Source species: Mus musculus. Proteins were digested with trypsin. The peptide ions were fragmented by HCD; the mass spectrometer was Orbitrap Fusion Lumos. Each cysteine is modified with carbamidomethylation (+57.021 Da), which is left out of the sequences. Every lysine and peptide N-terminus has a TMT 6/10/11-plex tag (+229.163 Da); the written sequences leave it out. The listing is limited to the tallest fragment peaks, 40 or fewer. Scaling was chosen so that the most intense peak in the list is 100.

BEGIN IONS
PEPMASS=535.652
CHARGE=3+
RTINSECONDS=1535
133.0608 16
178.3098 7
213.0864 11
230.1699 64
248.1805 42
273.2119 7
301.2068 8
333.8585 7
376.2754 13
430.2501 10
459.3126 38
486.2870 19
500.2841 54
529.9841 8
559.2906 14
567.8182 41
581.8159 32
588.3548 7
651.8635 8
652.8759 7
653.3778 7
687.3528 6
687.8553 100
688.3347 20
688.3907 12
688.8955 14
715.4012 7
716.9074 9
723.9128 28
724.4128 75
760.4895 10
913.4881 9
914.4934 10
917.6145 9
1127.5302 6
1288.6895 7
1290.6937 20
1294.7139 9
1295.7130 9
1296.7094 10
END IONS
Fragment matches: 376.2754 (y(1)), 917.6145 (y(4)), 459.3126 (y(4) 2+), 588.3548 (y(6) 2+), 652.8759 (y(7) 2+), 301.2068 (b(1)), 430.2501 (b(2)), 559.2906 (b(3)), 688.3347 (b(4)), 273.2119 (a(1)), 230.1699 (tag ion), 653.3778 (y(7) 2+ 13C)
Match: AEEEPSKK [99%]
Modifications: only the fixed ones
Molecular formula: C62[13C]12H124N13[15N]3O22
Monoisotopic mass: 1603.9390 Da
Bond coverage: 5 of 7
Taxon: Mus musculus
Precursor neutral mass: 1603.934 Da
Peptide ends: one end was not made by the enzyme